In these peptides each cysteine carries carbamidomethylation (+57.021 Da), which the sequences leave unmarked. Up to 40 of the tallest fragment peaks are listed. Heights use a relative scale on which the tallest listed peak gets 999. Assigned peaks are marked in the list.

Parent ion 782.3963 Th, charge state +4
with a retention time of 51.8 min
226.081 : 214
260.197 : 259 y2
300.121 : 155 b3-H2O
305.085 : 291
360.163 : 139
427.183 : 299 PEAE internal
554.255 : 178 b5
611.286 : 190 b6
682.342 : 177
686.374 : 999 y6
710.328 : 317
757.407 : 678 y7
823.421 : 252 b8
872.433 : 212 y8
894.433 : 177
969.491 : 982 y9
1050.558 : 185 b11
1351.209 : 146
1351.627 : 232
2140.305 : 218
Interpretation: TDTVHGVLAGVSVHDDIVVENPDAPEAEIK
How sure: 0.90
PTMs: none; Elemental formula: C135H216N36O49; Calculated mass: 3125.5517 Da; Precursor error: +1.4 ppm; Share of listed intensity explained: 70%; Cleavages seen: 9 of 29; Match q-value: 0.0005; Protein's organism: Sordaria macrospora; Observed mass: 3125.556 Da

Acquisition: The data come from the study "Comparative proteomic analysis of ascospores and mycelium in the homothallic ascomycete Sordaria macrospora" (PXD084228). Taxonomy: Sordaria macrospora. For digestion, trypsin was used. Peptides were fragmented with HCD and the spectra were recorded on Q Exactive HF.